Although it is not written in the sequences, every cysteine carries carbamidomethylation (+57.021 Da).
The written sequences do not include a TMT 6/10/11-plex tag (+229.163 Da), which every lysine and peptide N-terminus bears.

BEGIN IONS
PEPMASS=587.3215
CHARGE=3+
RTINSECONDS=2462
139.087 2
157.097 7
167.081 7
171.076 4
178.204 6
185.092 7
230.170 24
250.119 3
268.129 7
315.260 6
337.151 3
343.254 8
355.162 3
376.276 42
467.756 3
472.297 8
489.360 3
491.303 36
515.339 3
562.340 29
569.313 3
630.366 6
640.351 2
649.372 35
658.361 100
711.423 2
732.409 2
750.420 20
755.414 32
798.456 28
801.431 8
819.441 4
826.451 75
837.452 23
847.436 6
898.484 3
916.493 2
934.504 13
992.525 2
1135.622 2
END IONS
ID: IEDAPAPSTSADK, confident
Chemical formula: C70[13C]8H128N16[15N]2O27 | Calculated mass: 1758.9405 Da | Share of listed intensity explained: 91% | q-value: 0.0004 | Protein match: Nuclear autoantigenic sperm protein (Nasp, Q99MD9) | Protein positions: 21-33 | Order not shown by the fragments: D3-A4
Explained peaks: y1 376.276, y2 491.303, y3 562.340, y4 649.372, y5 750.420, y6 837.452, y7 934.504, y7^2 467.756, b1 343.254, b2 472.297, b4 658.361, b5 755.414, b6 826.451, y5-H2O 732.409, y6-H2O 819.441, y7-H2O 916.493, b3-H2O 569.313, b4-H2O 640.351, b8-H2O 992.525, a1 315.260, a4 630.366, a6 798.456, internal-PS-CO 157.097, internal-PS-H2O 167.081, internal-PS 185.092, internal-DAPA 355.162, whole tag 230.170

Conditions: The sample was taken from Mus musculus. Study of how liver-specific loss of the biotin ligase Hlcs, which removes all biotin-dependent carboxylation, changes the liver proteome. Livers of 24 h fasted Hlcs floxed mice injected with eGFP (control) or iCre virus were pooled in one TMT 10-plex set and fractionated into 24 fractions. Digestion was done with trypsin. The instrument in this experiment was Orbitrap Fusion Lumos; ions were fragmented by HCD.